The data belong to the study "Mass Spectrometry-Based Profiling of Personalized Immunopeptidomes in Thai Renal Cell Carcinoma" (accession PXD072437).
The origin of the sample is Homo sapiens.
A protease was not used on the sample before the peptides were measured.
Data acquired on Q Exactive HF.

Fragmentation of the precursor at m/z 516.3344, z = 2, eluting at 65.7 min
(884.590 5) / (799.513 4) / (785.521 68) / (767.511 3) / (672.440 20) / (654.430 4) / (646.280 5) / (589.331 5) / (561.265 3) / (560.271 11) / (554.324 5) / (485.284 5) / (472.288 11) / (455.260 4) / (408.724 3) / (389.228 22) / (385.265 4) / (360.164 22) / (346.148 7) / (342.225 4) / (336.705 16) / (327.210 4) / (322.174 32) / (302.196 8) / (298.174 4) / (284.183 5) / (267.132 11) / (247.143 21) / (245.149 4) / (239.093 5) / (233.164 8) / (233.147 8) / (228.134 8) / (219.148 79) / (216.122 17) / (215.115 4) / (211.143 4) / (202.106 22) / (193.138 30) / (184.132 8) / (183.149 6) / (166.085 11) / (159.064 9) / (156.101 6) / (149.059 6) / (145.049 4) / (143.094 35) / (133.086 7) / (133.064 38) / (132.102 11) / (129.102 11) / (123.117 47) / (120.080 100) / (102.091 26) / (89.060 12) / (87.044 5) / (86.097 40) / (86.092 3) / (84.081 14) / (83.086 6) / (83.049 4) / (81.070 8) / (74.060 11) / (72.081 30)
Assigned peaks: 72.08: imm. V, 74.06: imm. T, 86.10: imm. L/I, 120.08: imm. F, 132.10: y1, 219.15: a2, 233.15: y2, 247.14: b2, 327.21: internal LGR, 654.43: y6-H2O, 672.44: y6, 767.51: y7-H2O, 785.52: y7, 799.51: b7, 884.59: y8
Rank 1: FVLGRLLTL
Probability correct: 99%
Close rivals: none in contention
PTMs: none
Molecular formula: C50H86N12O11
Calculated mass: 1030.6539 Da
Precursor error: +0.3 ppm
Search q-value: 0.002